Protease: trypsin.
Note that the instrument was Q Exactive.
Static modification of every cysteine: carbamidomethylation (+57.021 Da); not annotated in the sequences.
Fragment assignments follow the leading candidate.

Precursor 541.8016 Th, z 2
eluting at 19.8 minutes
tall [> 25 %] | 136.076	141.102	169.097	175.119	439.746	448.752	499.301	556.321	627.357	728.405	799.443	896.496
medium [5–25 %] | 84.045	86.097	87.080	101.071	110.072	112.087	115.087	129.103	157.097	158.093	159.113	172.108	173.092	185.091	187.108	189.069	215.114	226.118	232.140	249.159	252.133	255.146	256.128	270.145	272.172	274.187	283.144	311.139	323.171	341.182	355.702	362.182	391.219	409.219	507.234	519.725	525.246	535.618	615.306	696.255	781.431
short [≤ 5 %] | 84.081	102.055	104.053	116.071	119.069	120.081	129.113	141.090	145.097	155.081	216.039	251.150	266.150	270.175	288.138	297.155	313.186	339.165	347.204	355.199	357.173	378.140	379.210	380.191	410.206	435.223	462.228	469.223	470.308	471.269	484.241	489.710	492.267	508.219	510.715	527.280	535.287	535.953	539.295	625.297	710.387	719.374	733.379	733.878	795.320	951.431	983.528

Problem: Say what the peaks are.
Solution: {"Q-NH3 immonium": 84.045, "Q immonium": 101.071, "R-NH3 immonium": 112.087, "R immonium": 129.113, "int(AT-CO)": 145.097, "int(GP)": 155.081, "int(SP-CO)": 157.097, "y1-NH3": 158.093, "a2": 159.113, "b2-H2O": 169.097, "int(AT)": 173.092, "y1": 175.119, "int(SP)": 185.091, "b2": 187.108, "int(PQ)": 226.118, "int(PAT-H2O)": 252.133, "int(SPA)": 256.128, "b3-H2O": 266.150, "int(PAT)": 270.145, "y2": 274.187, "int(PATA)": 341.182, "b4": 355.199, "y7-H2O^2": 355.702, "y8-H2O^2": 391.219, "y9-H2O^2": 439.746, "y9^2": 448.752, "y10^2": 492.267, "y4": 499.301, "b6": 527.280, "y5-NH3": 539.295, "y5": 556.321, "y6": 627.357, "y7": 728.405, "y8-H2O": 781.431, "y8": 799.443, "y9": 896.496, "y10": 983.528}

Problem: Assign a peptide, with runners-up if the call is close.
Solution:
#1 VSPATAGPQVR, confident

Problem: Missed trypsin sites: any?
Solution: Missed sites: 0.

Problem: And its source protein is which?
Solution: Glycoside hydrolase family 5 C-terminal domain-containing protein (FRAAL5086, Q0RFL6), residues 343 to 353.

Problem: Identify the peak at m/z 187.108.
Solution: That peak, m/z 187.108, is b2: the first 2 residues (VS), charge 1+.